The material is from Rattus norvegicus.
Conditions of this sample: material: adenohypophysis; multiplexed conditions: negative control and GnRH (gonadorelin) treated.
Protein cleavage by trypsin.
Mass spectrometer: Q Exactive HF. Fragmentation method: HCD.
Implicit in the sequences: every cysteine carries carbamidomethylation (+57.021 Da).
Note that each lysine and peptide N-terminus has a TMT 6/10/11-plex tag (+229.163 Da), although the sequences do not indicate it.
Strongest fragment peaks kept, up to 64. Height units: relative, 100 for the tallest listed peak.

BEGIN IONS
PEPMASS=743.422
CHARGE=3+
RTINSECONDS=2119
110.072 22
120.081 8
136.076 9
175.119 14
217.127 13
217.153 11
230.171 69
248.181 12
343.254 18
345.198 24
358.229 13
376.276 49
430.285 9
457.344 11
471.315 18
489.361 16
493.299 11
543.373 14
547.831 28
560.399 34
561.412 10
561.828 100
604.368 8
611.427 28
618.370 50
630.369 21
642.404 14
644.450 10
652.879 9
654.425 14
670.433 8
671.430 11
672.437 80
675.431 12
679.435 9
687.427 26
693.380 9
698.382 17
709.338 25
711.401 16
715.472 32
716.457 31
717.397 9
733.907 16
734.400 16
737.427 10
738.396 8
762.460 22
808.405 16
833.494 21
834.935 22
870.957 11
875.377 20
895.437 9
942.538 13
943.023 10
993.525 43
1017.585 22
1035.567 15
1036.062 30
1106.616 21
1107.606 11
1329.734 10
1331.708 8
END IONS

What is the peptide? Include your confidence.
1. DKPWHICASDALK [near certain, 99%]

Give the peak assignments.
[(110.072, "immonium H"), (230.171, "tag ion"), (345.198, "b1"), (376.276, "y1"), (489.361, "y2"), (493.299, "b4++"), (543.373, "y3-NH3"), (560.399, "y3"), (561.828, "b5++"), (618.370, "b6++"), (675.431, "y4"), (698.382, "b7++"), (733.907, "b8++"), (737.427, "precursor-H2O+++"), (762.460, "y5"), (833.494, "y6"), (834.935, "b10++"), (942.538, "y12++"), (993.525, "y7"), (1106.616, "y8")]